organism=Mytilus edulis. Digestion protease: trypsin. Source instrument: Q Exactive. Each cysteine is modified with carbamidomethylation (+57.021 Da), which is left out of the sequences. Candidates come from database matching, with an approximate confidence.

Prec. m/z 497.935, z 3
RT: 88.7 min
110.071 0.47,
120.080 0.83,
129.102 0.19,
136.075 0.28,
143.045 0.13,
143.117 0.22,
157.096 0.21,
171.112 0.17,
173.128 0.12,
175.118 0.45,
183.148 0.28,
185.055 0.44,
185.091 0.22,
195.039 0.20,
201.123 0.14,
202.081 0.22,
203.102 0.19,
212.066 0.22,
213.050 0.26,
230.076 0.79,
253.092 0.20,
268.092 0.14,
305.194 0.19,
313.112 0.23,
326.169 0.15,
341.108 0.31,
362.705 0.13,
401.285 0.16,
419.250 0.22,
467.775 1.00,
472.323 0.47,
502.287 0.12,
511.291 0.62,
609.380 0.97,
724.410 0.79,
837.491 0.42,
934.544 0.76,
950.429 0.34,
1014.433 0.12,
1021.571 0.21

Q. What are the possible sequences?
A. DNAGLSPLDHALIR [99%]

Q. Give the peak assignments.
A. 467.775 is y8++, 609.380 is y5+, 230.076 is b2+, 724.410 is y6+, 934.544 is y8+, 511.291 is y9++, 472.323 is y4+, 110.071 is imm(H), 175.118 is y1+, 837.491 is y7+, 341.108 is b4-NH3+, 213.050 is b2-NH3+, 419.250 is y7++, 185.091 is internal SP, 143.117 is internal GL-CO, 202.081 is a2+, 212.066 is b2-H2O+, 157.096 is internal SP-CO, 1021.571 is y9+, 253.092 is internal DH, 305.194 is y5++, 171.112 is internal GL, 401.285 is y3+, 326.169 is internal PLD, 201.123 is internal LS, 362.705 is y6++, 173.128 is internal LS-CO, 502.287 is y9-H2O++

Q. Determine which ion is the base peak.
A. Assignment for m/z 467.775: y8++, i.e. the last 8 residues (PLDHALIR), charge 2+.